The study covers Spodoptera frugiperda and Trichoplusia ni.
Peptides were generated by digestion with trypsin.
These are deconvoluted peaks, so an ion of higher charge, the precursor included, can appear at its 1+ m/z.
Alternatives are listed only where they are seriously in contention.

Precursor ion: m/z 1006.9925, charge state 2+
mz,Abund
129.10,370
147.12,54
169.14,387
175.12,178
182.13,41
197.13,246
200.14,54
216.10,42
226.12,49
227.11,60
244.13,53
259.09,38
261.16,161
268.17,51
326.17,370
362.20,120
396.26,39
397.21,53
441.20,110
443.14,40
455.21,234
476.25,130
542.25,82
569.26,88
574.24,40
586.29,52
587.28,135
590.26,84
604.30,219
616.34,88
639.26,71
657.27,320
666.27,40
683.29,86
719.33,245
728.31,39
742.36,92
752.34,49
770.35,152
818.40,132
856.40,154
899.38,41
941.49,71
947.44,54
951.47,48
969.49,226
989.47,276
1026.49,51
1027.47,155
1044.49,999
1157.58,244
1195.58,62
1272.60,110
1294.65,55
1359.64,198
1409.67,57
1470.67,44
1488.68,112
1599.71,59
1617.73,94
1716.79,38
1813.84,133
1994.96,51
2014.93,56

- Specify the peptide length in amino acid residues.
  A total of 18 residues.

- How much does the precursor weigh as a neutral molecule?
  The calculation (m/z − 1.00728) × 2 returns 2011.970 Da.

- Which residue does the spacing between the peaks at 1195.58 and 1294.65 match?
  The distance between the peaks is 99.07, which fits the residue mass of valine (V), 99.07.

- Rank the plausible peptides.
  {"KAPVEESDLPEVDQNTNK": "confident, 99%"}

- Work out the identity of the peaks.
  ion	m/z
y1	147.12
b2	200.14
internal NT	216.10
y2-NH3	244.13
internal EE	259.09
y2	261.16
internal APV	268.17
internal PVE	326.17
y3	362.20
b4	396.26
internal APVE	397.21
internal PEVD	441.20
internal PVEE	455.21
y4	476.25
internal PVEES	542.25
internal PEVDQ	569.26
y5-H2O	586.29
y5-NH3	587.28
y5	604.30
internal PVEESD	657.27
internal PEVDQN	683.29
y6	719.33
y7	818.40
b8	856.40
a9	941.49
y8	947.44
b9-H2O	951.47
b9	969.49
y9-H2O	1026.49
y9-NH3	1027.47
y9	1044.49
y10	1157.58
b11	1195.58
y11	1272.60
b12	1294.65
y12	1359.64
b13	1409.67
y13-H2O	1470.67
y13	1488.68
y14-H2O	1599.71
y14	1617.73
y15	1716.79
y16	1813.84

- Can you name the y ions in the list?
  y1, y2, y3, y4, y5, y6, y7, y8, y9, y10, y11, y12, y13, y14, y15 and y16.

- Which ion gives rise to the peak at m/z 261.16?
  Peak at m/z 261.16, assigned y2: the last 2 residues (NK), charge 1+.

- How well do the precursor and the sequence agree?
  Since the calculated m/z is 1006.9922, the error works out to +0.3 ppm.

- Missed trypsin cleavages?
  Cleavage did not occur after K1; the total is 1.